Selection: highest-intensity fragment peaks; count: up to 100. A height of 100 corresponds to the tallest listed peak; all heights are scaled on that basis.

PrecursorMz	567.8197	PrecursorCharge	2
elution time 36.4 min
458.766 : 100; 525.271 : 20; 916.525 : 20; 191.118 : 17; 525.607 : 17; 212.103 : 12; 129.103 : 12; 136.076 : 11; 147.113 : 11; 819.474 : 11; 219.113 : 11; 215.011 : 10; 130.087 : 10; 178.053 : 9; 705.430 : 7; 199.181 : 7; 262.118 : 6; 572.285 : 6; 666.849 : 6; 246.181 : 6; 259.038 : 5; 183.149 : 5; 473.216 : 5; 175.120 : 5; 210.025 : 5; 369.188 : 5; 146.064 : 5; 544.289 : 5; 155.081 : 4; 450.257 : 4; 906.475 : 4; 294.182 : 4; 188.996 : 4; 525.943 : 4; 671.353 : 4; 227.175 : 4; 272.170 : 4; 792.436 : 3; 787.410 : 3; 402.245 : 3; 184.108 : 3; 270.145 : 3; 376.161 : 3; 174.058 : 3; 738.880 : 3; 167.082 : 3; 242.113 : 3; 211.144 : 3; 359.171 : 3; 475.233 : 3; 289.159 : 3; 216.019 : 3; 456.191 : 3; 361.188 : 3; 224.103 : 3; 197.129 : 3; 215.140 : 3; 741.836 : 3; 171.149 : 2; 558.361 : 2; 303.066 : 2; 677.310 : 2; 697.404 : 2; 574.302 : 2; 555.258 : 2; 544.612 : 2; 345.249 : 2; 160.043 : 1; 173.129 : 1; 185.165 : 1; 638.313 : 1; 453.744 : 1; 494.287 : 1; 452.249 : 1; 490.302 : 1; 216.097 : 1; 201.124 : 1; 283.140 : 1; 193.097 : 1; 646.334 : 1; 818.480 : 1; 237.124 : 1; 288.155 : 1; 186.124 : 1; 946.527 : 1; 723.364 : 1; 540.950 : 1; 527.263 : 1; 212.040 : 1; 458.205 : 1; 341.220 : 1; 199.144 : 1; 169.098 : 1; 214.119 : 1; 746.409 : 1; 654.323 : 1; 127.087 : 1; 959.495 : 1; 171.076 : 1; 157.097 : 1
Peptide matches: {"FAPNFNVVVK": 0.99}
Modifications: none | Theoretical neutral mass: 1133.6233 Da | Matched intensity: 48% | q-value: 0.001 | Protein: Uncharacterized protein (DDB_G0291760, Q54E80) | Position in protein: 89-98 | Organism: Dictyostelium discoideum | Order not fixed by the main ion series: N6-V7
Peak identities: y(8)++ at 458.766, y(8) at 916.525, a(2) at 191.118, y(1)-H2O at 129.103, y(1) at 147.113, y(7) at 819.474, b(2) at 219.113, y(1)-NH3 at 130.087, y(6) at 705.430, int(PNFNV) at 572.285, y(2) at 246.181, int(PNFN) at 473.216, y(8)-NH3++ at 450.257, int(PNFNVV) at 671.353, int(NFN) at 376.161, int(PNF) at 359.171, int(NFNV) at 475.233, int(FNV) at 361.188, y(5) at 558.361, y(3) at 345.249, y(9)++ at 494.287, int(APN) at 283.140

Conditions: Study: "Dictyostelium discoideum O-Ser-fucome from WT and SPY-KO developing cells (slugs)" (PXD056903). Source organism: Dictyostelium discoideum. Conditions of this sample: strain: AX3; genotype: wild type; treatment: immunoprecipitation with anti-O-Ser-fucose antibody; extract: anti-FOS immunoprecipitate. Digestion of the proteins employed trypsin. Mass spectrometer: Q Exactive Plus. Fragmentation method: HCD.